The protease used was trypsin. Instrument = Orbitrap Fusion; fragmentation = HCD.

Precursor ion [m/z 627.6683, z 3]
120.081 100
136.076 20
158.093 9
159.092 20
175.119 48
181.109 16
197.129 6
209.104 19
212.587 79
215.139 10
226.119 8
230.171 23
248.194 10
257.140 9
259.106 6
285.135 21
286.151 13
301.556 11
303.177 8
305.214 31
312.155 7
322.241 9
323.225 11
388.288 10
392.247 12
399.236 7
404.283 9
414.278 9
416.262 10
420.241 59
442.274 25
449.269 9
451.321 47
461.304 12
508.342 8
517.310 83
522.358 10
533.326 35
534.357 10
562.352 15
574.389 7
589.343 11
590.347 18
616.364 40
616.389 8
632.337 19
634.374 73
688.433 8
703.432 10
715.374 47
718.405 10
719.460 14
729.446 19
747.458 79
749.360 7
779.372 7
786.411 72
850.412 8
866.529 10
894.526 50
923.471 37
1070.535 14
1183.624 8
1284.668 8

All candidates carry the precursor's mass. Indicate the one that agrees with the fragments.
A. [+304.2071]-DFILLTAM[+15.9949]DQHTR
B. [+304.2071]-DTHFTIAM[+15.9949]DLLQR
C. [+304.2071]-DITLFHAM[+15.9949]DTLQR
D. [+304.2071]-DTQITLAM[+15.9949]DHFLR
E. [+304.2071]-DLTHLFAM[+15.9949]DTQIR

C, which is [+304.2071]-DITLFHAM[+15.9949]DTLQR. Number of matched b and y ions: 2 for A, 4 for B, 12 for C, 2 for D and 9 for E.

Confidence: 99%
Annotation: imm F at 120.081, y1-17 at 158.093, y1 at 175.119, int. HA-28 at 181.109, int. IT-18 at 197.129, int. HA at 209.104, int. IT at 215.139, int. FH-28 at 257.140, int. FH at 285.135, y2-17 at 286.151, y2 at 303.177, cleaved tag at 305.214, a1 at 392.247, y3-17 at 399.236, y3 at 416.262, b1 at 420.241, y4 at 517.310, b2 at 533.326, b3-18 at 616.364, y5 at 632.337, b3 at 634.374, y6-64 at 715.374, a4 at 719.460, b4-18 at 729.446, b4 at 747.458, y6 at 779.372, y7-64 at 786.411, y7 at 850.412, a5 at 866.529, b5 at 894.526, y8-64 at 923.471, y9-64 at 1070.535, y10-64 at 1183.624, y11-64 at 1284.668